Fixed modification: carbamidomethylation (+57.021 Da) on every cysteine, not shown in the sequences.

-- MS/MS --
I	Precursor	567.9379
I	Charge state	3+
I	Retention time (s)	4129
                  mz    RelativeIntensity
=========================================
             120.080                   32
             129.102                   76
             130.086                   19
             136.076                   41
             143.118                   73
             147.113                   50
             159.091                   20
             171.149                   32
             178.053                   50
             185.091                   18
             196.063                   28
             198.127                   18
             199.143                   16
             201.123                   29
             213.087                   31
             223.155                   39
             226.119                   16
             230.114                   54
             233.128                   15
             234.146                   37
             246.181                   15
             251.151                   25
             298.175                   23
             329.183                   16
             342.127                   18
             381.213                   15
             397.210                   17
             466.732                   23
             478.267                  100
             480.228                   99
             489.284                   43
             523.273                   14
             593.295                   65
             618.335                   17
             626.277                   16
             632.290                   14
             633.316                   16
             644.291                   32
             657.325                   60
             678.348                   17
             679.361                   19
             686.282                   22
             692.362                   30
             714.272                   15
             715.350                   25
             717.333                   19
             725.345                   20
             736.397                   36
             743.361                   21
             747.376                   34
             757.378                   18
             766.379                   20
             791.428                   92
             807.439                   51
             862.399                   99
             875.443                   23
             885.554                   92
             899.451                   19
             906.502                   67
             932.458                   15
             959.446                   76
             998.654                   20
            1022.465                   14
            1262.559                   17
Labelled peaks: 480.228 (y8^2); 862.399 (y7); 129.102 (y1-18); 959.446 (y8); 147.113 (y1); 489.284 (y4); 747.376 (y6); 644.291 (b6); 743.361 (b7); 725.345 (b7-18); 159.091 (Imm-W); 130.086 (y1-17); 618.335 (y5); 626.277 (b6-18); 329.183 (b3); 714.272 (internal PDEEGW); 246.181 (y2)
Rank 1: AKEEEGVPDEEGWVK 99%
Elemental formula: C74H112N18O28
Calculated monoisotopic mass: 1700.7893 Da
Precursor error: +1.5 ppm
Share of listed intensity explained: 30%
Backbone bonds with an ion: 9 of 14
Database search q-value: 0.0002

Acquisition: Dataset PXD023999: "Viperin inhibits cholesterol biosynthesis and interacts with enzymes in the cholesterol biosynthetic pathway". Source organism: Homo sapiens. The sample: strain: HEK293T; material: cells; genotype: 3x-FLAG-viperin overexpression; treatment: anti-FLAG pull-down; extract: anti-FLAG immunoprecipitation. The peptides result from digestion with trypsin. Spectra were recorded on Orbitrap Fusion using HCD fragmentation.